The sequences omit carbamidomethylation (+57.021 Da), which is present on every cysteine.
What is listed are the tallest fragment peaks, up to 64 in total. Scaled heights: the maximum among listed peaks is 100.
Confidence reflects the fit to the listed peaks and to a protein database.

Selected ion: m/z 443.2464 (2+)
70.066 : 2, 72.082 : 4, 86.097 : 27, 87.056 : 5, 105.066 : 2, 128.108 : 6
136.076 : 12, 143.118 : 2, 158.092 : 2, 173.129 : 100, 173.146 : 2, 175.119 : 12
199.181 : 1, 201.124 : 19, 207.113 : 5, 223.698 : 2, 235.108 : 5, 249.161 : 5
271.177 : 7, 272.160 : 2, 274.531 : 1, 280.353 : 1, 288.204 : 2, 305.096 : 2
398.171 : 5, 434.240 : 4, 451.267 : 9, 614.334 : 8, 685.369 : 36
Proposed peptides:
1. SIAYYIR - 0.99
PTMs: none
Monoisotopic mass: 884.4756 Da
Error: +3.0 ppm
Cleavages seen: 5 of 6
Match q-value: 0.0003
Source protein: Fructose-1,6-bisphosphatase (SMACR_03433, A0A8S8ZIH3)
Position in protein: 56-62
Taxon: Sordaria macrospora
Neutral mass: 884.478 Da
Assigned peaks: 86.097 -> immonium L/I | 136.076 -> immonium Y | 158.092 -> y1-NH3 | 173.129 -> a2 | 175.119 -> y1 | 201.124 -> b2 | 207.113 -> internal-AY-CO | 235.108 -> internal-AY | 271.177 -> y2-NH3 | 272.160 -> b3 | 288.204 -> y2 | 398.171 -> internal-AYY | 434.240 -> precursor-H2O 2+ | 451.267 -> y3 | 614.334 -> y4 | 685.369 -> y5

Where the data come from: The biological material was derived from Sordaria macrospora. The sample: genotype: wild type; medium: SWG medium. Protease used: trypsin. Mass spectrometer: Q Exactive HF. Fragmentation method: HCD.